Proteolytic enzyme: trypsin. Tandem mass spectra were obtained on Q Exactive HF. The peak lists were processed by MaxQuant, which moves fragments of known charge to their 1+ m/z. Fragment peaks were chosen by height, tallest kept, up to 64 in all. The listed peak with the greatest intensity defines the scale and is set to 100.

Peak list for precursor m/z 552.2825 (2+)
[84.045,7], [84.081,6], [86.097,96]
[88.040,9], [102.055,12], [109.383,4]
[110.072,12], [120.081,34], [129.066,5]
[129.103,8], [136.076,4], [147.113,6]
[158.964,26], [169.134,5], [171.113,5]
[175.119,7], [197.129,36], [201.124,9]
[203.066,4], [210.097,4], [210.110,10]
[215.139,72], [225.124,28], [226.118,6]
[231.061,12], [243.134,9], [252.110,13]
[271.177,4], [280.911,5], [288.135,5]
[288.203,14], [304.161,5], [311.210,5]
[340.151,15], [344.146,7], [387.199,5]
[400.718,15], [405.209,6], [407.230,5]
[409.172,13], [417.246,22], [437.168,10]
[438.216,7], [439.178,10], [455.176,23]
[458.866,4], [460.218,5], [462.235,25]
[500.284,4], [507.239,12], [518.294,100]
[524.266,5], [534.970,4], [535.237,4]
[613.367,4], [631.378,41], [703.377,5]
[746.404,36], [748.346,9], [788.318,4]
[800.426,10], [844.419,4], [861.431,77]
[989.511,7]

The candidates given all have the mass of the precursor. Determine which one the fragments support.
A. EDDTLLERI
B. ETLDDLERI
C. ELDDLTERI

C.

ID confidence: 99%
Fragment assignments: 518.294 (y4), 86.097 (Imm-L/I), 861.431 (y7), 215.139 (a2), 631.378 (y5), 746.404 (y6), 225.124 (b2-H2O), 455.176 (b4-H2O), 417.246 (y3), 340.151 (b3-H2O), 288.203 (y2), 231.061 (internal-DD), 102.055 (a1), 88.040 (Imm-D), 243.134 (b2), 344.146 (internal-LDD), 84.045 (Imm-E-H2O), 387.199 (internal-TER), 613.367 (y5-H2O), 271.177 (y2-NH3), 500.284 (y4-H2O), 203.066 (internal-DD-CO)